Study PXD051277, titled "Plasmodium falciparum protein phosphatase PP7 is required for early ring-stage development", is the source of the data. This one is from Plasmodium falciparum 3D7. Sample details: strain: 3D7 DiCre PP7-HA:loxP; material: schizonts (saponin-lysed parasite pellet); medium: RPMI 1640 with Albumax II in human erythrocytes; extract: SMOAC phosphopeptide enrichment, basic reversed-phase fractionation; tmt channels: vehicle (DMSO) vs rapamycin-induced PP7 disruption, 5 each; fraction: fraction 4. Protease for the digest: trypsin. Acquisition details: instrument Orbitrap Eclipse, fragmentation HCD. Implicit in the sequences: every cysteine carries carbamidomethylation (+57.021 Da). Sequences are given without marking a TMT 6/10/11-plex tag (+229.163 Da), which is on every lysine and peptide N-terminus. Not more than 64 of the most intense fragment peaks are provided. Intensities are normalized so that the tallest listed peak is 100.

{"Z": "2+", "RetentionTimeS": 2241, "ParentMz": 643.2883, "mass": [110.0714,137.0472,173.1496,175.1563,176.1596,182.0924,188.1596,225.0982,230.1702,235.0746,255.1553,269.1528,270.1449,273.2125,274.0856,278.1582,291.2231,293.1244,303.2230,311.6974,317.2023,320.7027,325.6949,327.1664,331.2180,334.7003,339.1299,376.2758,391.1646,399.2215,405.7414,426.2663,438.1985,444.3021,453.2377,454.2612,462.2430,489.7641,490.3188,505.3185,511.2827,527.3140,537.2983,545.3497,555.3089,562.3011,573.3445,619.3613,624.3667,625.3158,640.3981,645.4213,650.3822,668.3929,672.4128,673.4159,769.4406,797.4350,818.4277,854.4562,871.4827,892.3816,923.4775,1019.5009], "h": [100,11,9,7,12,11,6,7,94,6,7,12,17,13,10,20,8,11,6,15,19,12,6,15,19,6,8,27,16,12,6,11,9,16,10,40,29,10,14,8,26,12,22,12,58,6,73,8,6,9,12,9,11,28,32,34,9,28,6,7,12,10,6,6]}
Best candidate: SHTIEGS[+79.9663]M[+15.9949]V [firm, 99%]
Elemental formula: C47[13C]4H86N12[15N]O21PS
Error: -0.3 ppm
Explained intensity: 47%
Bonds covered: 6 of 8
Protein's organism: Plasmodium falciparum
Measured neutral mass: 1284.562 Da
Explained peaks: b1 (317.2023), b2 (454.2612), b3 (555.3089), b4 (668.3929), b4++ (334.7003), b5 (797.4350), b5++ (399.2215), b6 (854.4562), y4-H3PO4 (391.1646), b3-H2O (537.2983), b4-H2O (650.3822), b4-H2O++ (325.6949), b7-H3PO4 (923.4775), b7-H3PO4++ (462.2430), a2 (426.2663), a3 (527.3140), a4 (640.3981), a5 (769.4406), immonium H (110.0714), tag ion (230.1702)